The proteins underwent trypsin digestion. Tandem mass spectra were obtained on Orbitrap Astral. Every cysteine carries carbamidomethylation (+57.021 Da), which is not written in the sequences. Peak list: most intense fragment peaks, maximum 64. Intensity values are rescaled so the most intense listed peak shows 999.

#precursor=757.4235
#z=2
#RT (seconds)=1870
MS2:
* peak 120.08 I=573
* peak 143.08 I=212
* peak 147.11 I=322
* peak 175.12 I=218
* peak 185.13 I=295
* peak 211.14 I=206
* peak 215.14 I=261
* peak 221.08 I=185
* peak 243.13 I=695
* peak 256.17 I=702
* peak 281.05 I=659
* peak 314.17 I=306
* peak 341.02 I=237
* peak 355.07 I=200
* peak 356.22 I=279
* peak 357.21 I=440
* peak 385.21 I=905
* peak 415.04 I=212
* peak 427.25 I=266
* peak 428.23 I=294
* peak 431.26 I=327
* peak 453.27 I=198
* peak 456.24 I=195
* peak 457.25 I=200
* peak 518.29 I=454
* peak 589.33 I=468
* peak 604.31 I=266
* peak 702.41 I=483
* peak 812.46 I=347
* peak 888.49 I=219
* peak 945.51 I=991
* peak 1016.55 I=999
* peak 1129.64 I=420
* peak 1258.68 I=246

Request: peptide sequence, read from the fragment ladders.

A neutral mass of 1512.832 Da follows from the precursor at m/z 757.4235 with charge 2+.

y ions read from the C-terminal end; the starting point is water plus a proton (19.018):
y1 147.11: +128.09 = K
y 431.26: +284.15 = tentatively Q + R, order unknown
y 518.29: +87.03 = S
y 589.33: +71.04 = A
y 702.41: +113.08 = L/I
y 888.49: +186.08 = W
y 945.51: +57.02 = G
y 1016.55: +71.04 = A
y 1129.64: +113.09 = L/I
y 1258.68: +129.04 = E
Intact peptide (MH+) less the final y ion: 255.16 = tentatively R + V, order unknown

b fragments, read from the N-terminus, starting with one proton (1.007):
b2 143.08: +142.07 = tentatively A + A
b3 256.17: +113.09 = L/I
b4 385.21: +129.04 = E

From these steps alone: {142.07}LELAGWLAS{284.15}K. Any L could be I.

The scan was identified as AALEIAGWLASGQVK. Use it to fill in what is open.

The gap of 142.07 is AA, calculated 142.074.
The gap of 284.15 is GQV, calculated 284.148.
Calculated mass 1512.830 Da; observed 1512.832 Da.

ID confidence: 99%
Matched peaks:
b2: 143.08
y1: 147.11
int AL: 185.13
int LE-CO: 215.14
int LE: 243.13
b3: 256.17
int ALE: 314.17
int LEI: 356.22
y3-NH3: 357.21
b4: 385.21
int ALEI: 427.25
int IAGW: 428.23
y4: 431.26
y5: 518.29
y6: 589.33
y7: 702.41
y8: 888.49
y9: 945.51
y10: 1016.55
y11: 1129.64
y12: 1258.68